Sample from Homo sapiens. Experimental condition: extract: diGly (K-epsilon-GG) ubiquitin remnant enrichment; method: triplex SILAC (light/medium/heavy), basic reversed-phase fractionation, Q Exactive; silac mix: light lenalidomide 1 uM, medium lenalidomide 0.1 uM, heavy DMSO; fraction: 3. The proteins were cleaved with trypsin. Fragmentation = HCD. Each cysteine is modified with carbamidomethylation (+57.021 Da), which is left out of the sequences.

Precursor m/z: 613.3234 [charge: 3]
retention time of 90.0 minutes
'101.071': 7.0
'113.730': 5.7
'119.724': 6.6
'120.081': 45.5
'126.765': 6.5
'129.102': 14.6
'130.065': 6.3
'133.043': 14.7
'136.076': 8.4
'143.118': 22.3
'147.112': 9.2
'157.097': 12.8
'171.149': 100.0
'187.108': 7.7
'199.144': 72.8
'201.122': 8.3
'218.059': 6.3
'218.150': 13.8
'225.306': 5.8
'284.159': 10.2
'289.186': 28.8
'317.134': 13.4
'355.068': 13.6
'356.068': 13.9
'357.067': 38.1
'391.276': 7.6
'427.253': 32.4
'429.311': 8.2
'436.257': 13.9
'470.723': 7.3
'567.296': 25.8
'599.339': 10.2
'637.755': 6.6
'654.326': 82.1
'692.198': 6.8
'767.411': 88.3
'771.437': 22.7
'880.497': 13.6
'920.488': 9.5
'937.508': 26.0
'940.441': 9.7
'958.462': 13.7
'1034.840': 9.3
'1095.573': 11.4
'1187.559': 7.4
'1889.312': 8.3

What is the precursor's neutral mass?
A neutral mass of 1836.948 Da follows from (m/z − 1.00728) × 3.

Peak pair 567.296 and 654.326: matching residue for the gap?
The two peaks differ by 87.030; this matches serine (S), residue mass 87.032.

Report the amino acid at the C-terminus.
K, that is, lysine.

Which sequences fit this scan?
VVLDVGCGTGILSMFAAK
Posterior probability: 99%

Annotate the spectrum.
171.149: a2
767.411: y7
654.326: y6
199.144: b2
120.081: imm. F
427.253: b4
289.186: y3
937.508: y9
567.296: y5
133.043: imm. C(cam)
129.102: y1-H2O
436.257: y4
218.150: y2
958.462: b10
880.497: y8
157.097: int VG
1095.573: y11
940.441: b10-H2O
920.488: y9-NH3
147.112: y1
201.122: y2-NH3
218.059: int GC

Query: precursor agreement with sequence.
Computed m/z 613.3232, giving +0.3 ppm error.

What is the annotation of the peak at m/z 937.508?
You are looking at y9 at m/z 937.508, which corresponds to the last 9 residues (GILSMFAAK), charge 1+.

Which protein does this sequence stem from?
Protein arginine N-methyltransferase 3 (PRMT3, O60678), residues 258 to 275.